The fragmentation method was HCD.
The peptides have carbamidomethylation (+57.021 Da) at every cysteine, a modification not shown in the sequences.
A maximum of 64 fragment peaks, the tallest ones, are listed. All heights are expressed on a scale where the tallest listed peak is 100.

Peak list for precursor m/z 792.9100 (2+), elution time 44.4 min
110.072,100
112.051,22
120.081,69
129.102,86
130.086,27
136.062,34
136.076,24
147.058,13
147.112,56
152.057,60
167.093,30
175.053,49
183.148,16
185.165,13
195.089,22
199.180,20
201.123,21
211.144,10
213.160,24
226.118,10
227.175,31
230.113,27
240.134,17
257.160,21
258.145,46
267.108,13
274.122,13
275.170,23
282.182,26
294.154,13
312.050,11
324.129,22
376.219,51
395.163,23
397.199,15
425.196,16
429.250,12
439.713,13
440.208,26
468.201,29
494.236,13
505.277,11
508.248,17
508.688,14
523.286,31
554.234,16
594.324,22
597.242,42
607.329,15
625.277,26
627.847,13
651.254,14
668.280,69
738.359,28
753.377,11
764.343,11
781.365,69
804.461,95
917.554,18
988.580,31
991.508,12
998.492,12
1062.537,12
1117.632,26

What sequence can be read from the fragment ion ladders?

Since the precursor at m/z 792.9100 has charge 2+, its neutral mass is 1583.805 Da.

y ladder from the C-terminus, baseline water + proton = 19.018:
y1 147.112: +128.094 = K
y2 275.170: +128.058 = Q
y3 376.219: +101.049 = T
y4 523.286: +147.067 = F
y5 594.324: +71.038 = A
y7 804.461: +210.137 = possibly L/I + P
y9 988.580: +184.119 = possibly A + L/I
y10 1117.632: +129.052 = E
Gap between the last y ion and the whole peptide (MH+): 467.18 = an unassigned stretch

In the b series, reading runs from the N-terminus and begins at a proton (1.007):
b? 175.053: +174.046 = a gap consistent with S + S
b? 274.122: +99.069 = V
b? 468.201: +194.079 = possibly G + H
b? 597.242: +129.041 = E
b? 668.280: +71.038 = A
b? 781.365: +113.085 = L/I
b? 991.508: +210.143 = possibly L/I + P
b? 1062.537: +71.029 = A

What the steps support is {174.046}V{194.079}EAL{210.143}AFTQK; they leave the rest open. Mass does not tell L from I, so L stands for either.

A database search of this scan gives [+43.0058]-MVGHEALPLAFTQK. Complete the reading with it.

- [+43.0058]-M: calculated 174.046, observed 174.046
- GH: calculated 194.080, observed 194.079
- PL: calculated 210.137, observed 210.143
Calculated mass 1583.813 Da; observed 1583.805 Da.

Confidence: 90%
Assigned peaks: [(110.072, "imm(H)"), (120.081, "imm(F)"), (129.102, "y1-H2O"), (130.086, "y1-NH3"), (147.058, "a1"), (147.112, "y1"), (167.093, "internal GH-CO"), (175.053, "b1"), (183.148, "internal LP-CO"), (195.089, "internal GH"), (211.144, "internal LP"), (230.113, "internal TQ"), (257.160, "y2-H2O"), (258.145, "y2-NH3"), (267.108, "internal HE"), (274.122, "b2"), (275.170, "y2"), (282.182, "internal ALP"), (294.154, "internal VGH"), (324.129, "internal GHE"), (376.219, "y3"), (429.250, "internal PLAF"), (439.713, "b8 2+"), (440.208, "a4"), (468.201, "b4"), (505.277, "y4-H2O"), (523.286, "y4"), (594.324, "y5"), (597.242, "b5"), (627.847, "y11 2+"), (668.280, "b6"), (781.365, "b7"), (804.461, "y7"), (988.580, "y9"), (991.508, "b9"), (1062.537, "b10"), (1117.632, "y10")]